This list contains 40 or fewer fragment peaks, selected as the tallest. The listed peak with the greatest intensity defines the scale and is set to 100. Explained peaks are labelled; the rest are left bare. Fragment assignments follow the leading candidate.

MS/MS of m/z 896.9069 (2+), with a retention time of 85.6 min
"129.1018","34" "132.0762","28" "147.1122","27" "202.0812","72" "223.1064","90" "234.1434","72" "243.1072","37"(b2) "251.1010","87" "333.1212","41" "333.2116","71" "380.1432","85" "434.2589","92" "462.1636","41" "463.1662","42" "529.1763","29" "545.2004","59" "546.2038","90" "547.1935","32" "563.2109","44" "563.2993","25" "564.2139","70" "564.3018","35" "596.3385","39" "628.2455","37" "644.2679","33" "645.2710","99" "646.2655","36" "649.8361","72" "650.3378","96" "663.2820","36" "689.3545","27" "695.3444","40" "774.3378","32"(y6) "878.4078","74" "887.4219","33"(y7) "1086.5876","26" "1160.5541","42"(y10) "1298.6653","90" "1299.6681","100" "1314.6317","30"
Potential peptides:
1. NQENFSSVLYSDSFR (prob. 90%)
Modified residues: none | Calculated mass: 1791.8064 Da | Precursor mass error: -4.0 ppm | Cleavages seen: 4 of 14 | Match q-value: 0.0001 | Protein match: Nebulin (Neb, A2AQB2) | Residues: 2766-2780 | Taxon: Mus musculus

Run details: The specimen is from Mus musculus. Digestion: trypsin. For these measurements the instrument was Q Exactive HF and fragmentation was done by HCD.